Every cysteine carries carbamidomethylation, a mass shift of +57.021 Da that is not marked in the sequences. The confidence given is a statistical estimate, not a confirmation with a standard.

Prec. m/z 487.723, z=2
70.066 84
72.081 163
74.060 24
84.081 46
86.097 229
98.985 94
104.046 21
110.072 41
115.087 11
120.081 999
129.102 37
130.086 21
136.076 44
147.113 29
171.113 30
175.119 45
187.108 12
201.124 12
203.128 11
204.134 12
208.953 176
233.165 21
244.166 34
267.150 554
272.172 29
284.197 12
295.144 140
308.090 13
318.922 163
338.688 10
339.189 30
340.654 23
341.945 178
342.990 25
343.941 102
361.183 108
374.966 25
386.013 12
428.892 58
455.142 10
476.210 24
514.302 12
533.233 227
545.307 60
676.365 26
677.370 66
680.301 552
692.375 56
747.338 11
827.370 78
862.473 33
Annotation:
ion	m/z
y(1) +R	175.119
y(3) +GE	361.183
y(4) +N[Deamidated]	476.210
y(5) +G	533.233
y(6) +F	680.301
y(6) 2+	340.654
y(7) +F	827.370
b(2) +FF	295.144
a(2)	267.150
imm(F)	120.081
Candidate: FFFGN[Deamidated]GER - firm
Modified residues: deamidation on N5 | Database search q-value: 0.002 | Residues whose order the peaks leave open: G6-E7

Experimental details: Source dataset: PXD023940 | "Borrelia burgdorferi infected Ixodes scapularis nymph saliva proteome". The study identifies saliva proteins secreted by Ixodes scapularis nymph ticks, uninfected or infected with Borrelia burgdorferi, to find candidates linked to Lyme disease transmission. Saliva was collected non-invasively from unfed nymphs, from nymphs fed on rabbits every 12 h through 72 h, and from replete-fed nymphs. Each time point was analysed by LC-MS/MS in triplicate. Sample conditions: organism: Ixodes scapularis; material: saliva. The protein sample was treated with trypsin for digestion. Mass spectrometer used: Q Exactive.